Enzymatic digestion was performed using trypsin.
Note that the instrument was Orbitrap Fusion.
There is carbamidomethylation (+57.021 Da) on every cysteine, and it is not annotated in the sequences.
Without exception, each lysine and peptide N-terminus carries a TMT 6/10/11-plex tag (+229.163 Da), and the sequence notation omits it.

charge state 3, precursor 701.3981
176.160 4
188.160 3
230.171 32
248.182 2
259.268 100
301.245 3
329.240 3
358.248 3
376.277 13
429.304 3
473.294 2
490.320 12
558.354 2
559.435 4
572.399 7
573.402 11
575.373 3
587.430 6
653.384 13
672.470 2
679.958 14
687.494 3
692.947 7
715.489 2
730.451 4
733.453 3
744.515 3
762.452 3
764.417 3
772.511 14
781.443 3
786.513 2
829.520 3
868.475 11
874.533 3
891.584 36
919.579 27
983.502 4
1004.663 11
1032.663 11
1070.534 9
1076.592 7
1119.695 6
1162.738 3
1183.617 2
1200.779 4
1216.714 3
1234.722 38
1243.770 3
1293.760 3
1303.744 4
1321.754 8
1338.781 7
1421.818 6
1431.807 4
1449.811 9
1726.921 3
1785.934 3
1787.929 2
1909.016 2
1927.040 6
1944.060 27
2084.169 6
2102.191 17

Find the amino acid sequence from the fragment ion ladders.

Since the precursor at m/z 701.3981 has charge 3+, its neutral mass is 2101.172 Da.

y series from the C-terminal end, starting value H2O + H+ (19.018):
y1 376.277: +357.259 = K(+229.16)
y2 490.320: +114.043 = N
y3 653.384: +163.064 = Y
y4 781.443: +128.059 = Q
y5 868.475: +87.032 = S
y6 983.502: +115.027 = D
y7 1070.534: +87.032 = S
y8 1183.617: +113.083 = L/I
What is left from the last y ion to MH+: 918.56 = a gap (residues unknown)

Reading the b ions from the N-terminus, with a proton (1.007) as the start:
b1 587.430: +586.423 = K(+229.16) with the terminal +229.16
b2 715.489: +128.059 = Q
b3 772.511: +57.022 = G
b4 919.579: +147.068 = F
b5 1032.663: +113.084 = L/I
b6 1119.695: +87.032 = S
b7 1234.722: +115.027 = D
b8 1321.754: +87.032 = S
b9 1449.811: +128.057 = Q
b11 1726.921: +277.110 = tentatively N + Y, order unknown
Mass difference, last b ion to MH+ minus H2O: 357.25 = K(+229.16)

Peptide: KQGFISDSQYNK | calculated mass: 2101.178 Da. The mass differences alone cannot distinguish L from I.

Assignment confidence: confident
Assigned peaks: 230.171 tag ion | 358.248 b_2^2+ | 376.277 y_1 | 473.294 y_2-17 | 490.320 y_2 | 559.435 a_1 | 587.430 b_1 | 653.384 y_3 | 687.494 a_2 | 715.489 b_2 | 744.515 a_3 | 764.417 y_4-17 | 772.511 b_3 | 781.443 y_4 | 868.475 y_5 | 891.584 a_4 | 919.579 b_4 | 983.502 y_6 | 1004.663 a_5 | 1032.663 b_5 | 1070.534 y_7 | 1119.695 b_6 | 1183.617 y_8 | 1216.714 b_7-18 | 1234.722 b_7 | 1293.760 a_8 | 1303.744 b_8-18 | 1321.754 b_8 | 1421.818 a_9 | 1431.807 b_9-18 | 1449.811 b_9 | 1726.921 b_11 | 2102.191 prec